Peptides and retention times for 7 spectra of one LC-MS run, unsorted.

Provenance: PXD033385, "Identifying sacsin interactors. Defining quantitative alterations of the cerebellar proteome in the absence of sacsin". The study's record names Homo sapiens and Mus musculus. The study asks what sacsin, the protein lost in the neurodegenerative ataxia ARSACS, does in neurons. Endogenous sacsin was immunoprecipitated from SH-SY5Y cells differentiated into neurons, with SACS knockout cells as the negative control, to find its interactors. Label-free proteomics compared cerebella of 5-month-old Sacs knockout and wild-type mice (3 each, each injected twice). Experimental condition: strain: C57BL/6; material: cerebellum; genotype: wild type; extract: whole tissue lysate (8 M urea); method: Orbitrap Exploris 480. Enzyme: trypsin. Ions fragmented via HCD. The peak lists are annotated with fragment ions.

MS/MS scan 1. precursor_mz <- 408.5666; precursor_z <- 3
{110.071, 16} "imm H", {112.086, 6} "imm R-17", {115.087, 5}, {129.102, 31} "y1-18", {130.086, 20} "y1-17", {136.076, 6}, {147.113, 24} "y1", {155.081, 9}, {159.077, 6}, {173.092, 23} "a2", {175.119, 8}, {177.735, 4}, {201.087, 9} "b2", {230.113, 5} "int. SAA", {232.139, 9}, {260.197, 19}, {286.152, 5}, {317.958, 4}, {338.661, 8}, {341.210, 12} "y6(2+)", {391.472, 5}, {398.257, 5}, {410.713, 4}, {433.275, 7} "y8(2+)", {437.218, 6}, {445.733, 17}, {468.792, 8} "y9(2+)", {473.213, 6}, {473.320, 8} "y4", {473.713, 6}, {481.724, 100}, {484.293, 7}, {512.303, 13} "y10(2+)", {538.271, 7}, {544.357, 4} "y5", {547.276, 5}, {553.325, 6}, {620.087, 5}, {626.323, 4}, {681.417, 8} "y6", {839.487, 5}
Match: AESAALHAGLRK, probability 0.99
Recorded at 17.5 min

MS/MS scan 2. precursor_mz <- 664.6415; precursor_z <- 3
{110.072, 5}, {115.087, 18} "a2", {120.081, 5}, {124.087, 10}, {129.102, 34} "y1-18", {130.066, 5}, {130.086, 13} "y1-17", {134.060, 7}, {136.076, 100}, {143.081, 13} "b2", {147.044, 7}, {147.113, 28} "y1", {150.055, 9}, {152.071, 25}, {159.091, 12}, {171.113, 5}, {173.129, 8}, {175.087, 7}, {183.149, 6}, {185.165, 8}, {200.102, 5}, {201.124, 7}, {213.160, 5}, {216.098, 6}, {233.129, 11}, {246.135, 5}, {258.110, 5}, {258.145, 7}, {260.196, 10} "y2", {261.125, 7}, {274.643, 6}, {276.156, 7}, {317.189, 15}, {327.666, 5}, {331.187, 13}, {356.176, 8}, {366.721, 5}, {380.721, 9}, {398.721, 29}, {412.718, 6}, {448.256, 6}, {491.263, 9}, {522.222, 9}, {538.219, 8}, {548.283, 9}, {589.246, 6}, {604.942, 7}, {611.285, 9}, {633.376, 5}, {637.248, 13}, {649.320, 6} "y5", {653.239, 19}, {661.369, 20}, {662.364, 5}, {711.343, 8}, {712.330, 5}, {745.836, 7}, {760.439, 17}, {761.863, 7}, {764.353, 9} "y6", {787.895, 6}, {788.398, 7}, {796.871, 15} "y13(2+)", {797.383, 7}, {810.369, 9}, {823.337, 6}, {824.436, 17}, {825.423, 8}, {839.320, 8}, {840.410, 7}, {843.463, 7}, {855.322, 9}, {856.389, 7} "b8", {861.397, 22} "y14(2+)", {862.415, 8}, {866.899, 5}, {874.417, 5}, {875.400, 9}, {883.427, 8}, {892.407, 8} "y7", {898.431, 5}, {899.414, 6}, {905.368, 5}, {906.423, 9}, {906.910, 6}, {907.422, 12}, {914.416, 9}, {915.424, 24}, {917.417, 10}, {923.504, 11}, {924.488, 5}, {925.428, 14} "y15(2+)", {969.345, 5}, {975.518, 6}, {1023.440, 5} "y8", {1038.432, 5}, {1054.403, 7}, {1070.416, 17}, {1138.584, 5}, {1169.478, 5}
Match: AAQEANRDLMQDMEELK, probability 0.99
Recorded at 51.5 min

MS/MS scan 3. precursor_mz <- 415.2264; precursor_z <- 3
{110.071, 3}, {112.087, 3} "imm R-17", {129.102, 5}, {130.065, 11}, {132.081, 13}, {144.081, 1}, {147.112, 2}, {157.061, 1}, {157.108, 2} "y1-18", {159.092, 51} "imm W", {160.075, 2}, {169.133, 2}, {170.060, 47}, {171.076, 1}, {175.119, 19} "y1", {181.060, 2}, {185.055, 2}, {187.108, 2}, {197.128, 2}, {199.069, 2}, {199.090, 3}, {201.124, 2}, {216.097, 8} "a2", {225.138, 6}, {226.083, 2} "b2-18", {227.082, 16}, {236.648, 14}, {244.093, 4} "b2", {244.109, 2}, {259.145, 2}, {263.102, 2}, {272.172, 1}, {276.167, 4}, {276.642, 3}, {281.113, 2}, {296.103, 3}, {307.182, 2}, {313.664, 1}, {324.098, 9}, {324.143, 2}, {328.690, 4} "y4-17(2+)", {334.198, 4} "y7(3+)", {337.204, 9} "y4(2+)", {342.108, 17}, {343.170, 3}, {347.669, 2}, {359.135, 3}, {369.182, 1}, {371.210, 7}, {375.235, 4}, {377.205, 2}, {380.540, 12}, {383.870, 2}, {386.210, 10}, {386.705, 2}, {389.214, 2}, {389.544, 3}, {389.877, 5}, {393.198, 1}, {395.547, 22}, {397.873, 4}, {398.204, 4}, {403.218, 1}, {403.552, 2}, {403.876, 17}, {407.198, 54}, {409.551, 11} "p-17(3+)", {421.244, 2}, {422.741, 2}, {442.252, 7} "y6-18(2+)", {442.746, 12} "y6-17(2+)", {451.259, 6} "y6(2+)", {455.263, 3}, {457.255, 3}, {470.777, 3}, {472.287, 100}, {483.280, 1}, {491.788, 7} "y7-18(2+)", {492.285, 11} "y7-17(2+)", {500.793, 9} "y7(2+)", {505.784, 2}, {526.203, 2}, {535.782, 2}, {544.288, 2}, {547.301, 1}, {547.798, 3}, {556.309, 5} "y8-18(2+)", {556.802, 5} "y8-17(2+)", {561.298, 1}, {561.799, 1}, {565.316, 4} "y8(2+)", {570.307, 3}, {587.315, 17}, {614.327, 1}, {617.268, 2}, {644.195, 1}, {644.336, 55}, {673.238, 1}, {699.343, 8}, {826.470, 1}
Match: NEVLDRWRR, probability 0.95
Another precursor seems to contribute: WGDPVTR (2+, m/z 415.71): b2 244.109, y2 276.167, b3 359.135, y3 375.235, y4 472.287, y5 587.315, y6 644.336
Recorded at 26.0 min

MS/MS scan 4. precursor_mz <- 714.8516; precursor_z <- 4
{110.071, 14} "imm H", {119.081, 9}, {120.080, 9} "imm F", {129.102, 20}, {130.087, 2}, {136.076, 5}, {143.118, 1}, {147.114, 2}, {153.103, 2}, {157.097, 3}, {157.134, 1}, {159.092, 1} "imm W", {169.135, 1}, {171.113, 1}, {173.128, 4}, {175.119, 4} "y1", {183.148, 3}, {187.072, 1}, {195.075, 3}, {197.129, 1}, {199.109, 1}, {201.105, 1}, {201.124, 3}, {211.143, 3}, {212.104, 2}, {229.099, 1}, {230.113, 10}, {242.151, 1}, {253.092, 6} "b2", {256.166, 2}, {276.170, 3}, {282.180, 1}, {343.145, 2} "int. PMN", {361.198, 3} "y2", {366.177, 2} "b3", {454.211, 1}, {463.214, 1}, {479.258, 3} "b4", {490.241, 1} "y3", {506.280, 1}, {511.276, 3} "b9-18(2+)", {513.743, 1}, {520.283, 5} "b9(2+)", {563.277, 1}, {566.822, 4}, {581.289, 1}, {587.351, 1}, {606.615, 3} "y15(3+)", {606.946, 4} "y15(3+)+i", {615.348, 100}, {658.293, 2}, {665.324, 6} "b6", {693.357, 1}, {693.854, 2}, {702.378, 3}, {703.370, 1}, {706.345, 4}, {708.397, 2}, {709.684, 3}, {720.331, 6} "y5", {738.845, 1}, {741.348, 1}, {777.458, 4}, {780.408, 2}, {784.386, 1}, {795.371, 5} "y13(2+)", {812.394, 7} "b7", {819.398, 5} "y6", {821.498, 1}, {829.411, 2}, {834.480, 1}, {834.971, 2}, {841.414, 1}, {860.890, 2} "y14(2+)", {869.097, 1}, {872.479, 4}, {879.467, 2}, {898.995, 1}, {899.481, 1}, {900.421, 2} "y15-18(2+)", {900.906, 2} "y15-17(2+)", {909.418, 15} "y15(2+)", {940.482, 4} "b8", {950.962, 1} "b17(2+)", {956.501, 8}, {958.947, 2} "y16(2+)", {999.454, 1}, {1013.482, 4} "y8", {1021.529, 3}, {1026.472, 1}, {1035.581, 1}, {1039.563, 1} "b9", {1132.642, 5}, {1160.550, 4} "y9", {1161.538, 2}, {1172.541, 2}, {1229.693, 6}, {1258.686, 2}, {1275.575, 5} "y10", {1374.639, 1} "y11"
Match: HDIIGEFKVPMNTVDFGHVTEEWR, probability 0.99
Recorded at 68.0 min

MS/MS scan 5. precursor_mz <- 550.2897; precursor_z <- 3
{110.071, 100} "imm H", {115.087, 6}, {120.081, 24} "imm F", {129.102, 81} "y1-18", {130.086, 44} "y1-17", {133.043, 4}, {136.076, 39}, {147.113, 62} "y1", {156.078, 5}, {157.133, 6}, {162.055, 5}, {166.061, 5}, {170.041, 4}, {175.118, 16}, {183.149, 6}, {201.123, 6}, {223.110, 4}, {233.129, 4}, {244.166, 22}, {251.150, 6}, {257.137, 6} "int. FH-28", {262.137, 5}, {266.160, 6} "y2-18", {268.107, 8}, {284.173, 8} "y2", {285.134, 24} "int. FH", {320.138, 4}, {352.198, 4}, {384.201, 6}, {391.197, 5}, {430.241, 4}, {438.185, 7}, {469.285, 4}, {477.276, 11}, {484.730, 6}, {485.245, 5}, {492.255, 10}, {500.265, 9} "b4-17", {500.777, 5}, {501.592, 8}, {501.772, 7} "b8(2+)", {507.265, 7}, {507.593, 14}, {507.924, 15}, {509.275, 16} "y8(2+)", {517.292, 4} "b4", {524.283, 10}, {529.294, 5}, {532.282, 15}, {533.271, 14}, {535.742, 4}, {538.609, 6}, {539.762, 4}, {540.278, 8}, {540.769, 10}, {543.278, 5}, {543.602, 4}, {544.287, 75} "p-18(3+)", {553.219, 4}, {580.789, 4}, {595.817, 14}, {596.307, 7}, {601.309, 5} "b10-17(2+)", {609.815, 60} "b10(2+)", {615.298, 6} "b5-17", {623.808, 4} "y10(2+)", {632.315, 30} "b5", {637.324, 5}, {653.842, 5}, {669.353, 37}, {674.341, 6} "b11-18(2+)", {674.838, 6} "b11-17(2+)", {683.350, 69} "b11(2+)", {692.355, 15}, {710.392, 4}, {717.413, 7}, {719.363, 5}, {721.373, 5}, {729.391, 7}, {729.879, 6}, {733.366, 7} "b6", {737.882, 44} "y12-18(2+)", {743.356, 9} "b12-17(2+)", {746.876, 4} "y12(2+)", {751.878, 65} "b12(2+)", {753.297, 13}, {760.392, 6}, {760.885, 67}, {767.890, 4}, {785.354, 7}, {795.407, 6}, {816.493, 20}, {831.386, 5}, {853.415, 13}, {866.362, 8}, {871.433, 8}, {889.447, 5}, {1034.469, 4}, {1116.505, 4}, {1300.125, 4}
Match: RFVNDTLRSEFHK, probability 0.99
Recorded at 27.4 min

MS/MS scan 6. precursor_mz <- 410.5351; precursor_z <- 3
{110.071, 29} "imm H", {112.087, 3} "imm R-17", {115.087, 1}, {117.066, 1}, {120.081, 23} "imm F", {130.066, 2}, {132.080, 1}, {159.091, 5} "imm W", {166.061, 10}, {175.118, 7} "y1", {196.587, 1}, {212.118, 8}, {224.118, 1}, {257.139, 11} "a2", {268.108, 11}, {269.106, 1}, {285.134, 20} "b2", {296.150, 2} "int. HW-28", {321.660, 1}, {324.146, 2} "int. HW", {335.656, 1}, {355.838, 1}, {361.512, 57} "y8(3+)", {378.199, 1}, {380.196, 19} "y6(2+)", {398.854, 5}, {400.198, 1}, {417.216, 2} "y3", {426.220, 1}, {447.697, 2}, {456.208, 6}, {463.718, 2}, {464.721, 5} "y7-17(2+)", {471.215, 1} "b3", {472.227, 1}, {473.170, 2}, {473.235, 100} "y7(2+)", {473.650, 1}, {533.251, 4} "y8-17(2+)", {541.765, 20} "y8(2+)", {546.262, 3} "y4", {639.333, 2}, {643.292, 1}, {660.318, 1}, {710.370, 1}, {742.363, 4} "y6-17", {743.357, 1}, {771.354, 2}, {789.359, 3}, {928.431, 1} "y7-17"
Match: FHWGRENQR, probability 0.99
Recorded at 20.0 min

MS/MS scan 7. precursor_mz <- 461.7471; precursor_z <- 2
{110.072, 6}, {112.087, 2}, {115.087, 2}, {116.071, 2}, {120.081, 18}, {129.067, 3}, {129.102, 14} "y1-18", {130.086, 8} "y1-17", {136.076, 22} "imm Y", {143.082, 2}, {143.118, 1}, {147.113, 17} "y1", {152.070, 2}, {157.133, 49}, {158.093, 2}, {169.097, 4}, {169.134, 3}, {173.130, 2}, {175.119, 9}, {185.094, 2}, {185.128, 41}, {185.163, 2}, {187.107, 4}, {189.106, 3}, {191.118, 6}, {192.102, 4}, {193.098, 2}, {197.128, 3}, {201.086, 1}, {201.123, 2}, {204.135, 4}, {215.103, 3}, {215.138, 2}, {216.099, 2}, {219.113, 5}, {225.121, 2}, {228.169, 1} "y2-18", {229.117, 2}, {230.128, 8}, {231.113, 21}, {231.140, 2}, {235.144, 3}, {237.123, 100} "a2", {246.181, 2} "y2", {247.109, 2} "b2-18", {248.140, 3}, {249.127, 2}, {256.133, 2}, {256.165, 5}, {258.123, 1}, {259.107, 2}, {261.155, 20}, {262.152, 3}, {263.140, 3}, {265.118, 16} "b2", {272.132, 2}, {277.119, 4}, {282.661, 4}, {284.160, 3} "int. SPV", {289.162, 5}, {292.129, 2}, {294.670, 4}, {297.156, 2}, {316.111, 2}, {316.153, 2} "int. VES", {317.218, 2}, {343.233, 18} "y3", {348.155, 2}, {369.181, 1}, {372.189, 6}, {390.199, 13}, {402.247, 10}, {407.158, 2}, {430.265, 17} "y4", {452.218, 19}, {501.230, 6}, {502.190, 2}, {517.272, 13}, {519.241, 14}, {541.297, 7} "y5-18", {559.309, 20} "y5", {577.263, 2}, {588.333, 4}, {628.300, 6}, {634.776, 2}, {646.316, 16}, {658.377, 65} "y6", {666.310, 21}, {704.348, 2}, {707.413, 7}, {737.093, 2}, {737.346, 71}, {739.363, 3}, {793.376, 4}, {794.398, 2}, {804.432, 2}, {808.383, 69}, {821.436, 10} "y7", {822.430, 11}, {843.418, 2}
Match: TYVESPVK, probability 0.99
Another precursor seems to contribute: IAAFEEGGK (2+, m/z 461.24): b2 185.128, y2 204.135, b3 256.165, y3 261.155, y4 390.199, y5 519.241, y6 666.310, y7 737.346, y8 808.383
Recorded at 23.7 min